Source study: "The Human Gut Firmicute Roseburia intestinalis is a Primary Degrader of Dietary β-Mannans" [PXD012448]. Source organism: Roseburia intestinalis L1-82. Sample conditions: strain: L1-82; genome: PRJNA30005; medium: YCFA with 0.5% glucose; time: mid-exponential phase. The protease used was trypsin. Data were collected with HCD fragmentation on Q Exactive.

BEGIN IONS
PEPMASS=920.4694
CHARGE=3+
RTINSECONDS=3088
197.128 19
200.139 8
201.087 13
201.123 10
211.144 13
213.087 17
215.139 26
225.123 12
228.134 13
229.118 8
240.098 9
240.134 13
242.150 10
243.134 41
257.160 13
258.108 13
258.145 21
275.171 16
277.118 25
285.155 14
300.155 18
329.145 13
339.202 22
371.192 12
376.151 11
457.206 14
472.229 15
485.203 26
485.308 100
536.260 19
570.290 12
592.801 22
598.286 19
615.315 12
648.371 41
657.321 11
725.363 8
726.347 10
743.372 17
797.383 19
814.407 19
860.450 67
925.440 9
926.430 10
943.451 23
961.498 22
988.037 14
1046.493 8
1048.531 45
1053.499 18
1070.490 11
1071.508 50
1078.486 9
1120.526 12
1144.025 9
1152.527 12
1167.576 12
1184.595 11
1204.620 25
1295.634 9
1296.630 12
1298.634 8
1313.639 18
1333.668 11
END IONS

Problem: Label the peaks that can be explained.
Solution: 201.087 -> internal-AE, 211.144 -> internal-PL, 213.087 -> internal-PD, 215.139 -> internal-EI-CO, 225.123 -> internal-EI-H2O, 240.098 -> internal-EQ-H2O, 242.150 -> internal-IQ, 243.134 -> internal-EI, 257.160 -> y2-H2O, 258.108 -> internal-EQ, 258.145 -> y2-NH3, 275.171 -> y2, 277.118 -> internal-FE, 300.155 -> internal-IEG, 329.145 -> internal-QAE, 339.202 -> internal-PLQ, 371.192 -> internal-EIQ, 376.151 -> internal-PDY, 457.206 -> internal-QAEQ, 485.203 -> b4-NH3, 485.308 -> y4, 598.286 -> b5-NH3, 615.315 -> b5, 648.371 -> y5, 725.363 -> b6-H2O, 726.347 -> b6-NH3, 743.372 -> b6, 797.383 -> b7-NH3, 814.407 -> b7, 860.450 -> y7, 925.440 -> b8-H2O, 926.430 -> b8-NH3, 943.451 -> b8, 961.498 -> y8, 1048.531 -> y9, 1053.499 -> b9-H2O, 1071.508 -> b9, 1167.576 -> b10-NH3, 1184.595 -> b10, 1204.620 -> y11, 1295.634 -> b11-H2O, 1296.630 -> b11-H2O iso1, 1313.639 -> b11, 1333.668 -> y12

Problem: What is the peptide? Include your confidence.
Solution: QPFEIQAEQIEIEGVSTPDYPLQK
Match probability: 0.99
Other candidates: none

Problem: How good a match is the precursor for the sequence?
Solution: m/z calculated: 920.4640. Resulting error: +5.9 ppm.

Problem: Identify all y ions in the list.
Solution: y2, y4, y5, y7, y8, y9, y11 and y12.

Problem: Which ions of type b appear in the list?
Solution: b5, b6, b7, b8, b9, b10 and b11.

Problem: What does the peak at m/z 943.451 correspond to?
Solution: The ion b8 accounts for m/z 943.451: the first 8 residues (QPFEIQAE), charge 1+.